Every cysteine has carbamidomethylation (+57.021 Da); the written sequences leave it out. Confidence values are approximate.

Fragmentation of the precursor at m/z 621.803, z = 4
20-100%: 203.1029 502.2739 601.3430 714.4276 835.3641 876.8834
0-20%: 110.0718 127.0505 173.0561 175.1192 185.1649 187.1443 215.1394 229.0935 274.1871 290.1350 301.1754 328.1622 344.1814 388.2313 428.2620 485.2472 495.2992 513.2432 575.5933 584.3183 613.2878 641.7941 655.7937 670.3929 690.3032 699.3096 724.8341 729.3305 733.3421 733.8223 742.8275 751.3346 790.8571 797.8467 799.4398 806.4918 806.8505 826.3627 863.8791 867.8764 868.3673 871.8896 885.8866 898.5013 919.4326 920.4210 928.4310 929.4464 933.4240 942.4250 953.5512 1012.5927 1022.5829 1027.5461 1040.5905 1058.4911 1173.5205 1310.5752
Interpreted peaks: 110.07 -> H immonium | 173.06 -> b2+ | 175.12 -> y1+ | 187.14 -> internal TL-CO | 215.14 -> internal TL | 229.09 -> internal NN | 274.19 -> y2+ | 301.18 -> y5++ | 328.16 -> internal VNN | 388.23 -> y3+ | 485.25 -> y4-NH3+ | 502.27 -> y4+ | 584.32 -> y5-NH3+ | 601.34 -> y5+ | 655.79 -> b11++ | 690.30 -> b12-H2O++ | 699.31 -> b12++ | 714.43 -> y6+ | 729.33 -> b6+ | 733.82 -> b13-H2O++ | 742.83 -> b13++ | 797.85 -> b14-H2O++ | 806.85 -> b14++ | 826.36 -> b15-H2O++ | 835.36 -> b15++ | 876.88 -> b16-H2O++ | 885.89 -> b16++ | 929.45 -> b8+ | 933.42 -> b17-H2O++ | 942.43 -> b17++ | 1058.49 -> b9+ | 1173.52 -> b10+ | 1310.58 -> b11+
Best hit: GDDWRVSLEDHSSQGTLVNNVR
Assignment confidence: confident, 99%
Elemental formula: C103H162N34O38
Intensity explained: 69%
Bonds covered: 16 of 21
Source protein: Transcription factor 19 (TCF19, Q9Y242)
Position in protein: 66-87
Residues the ladder does not order: G1-D2, D3-V6, S7-L8

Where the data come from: The material is from Homo sapiens. Digestion protease: trypsin. Dissociation method: HCD.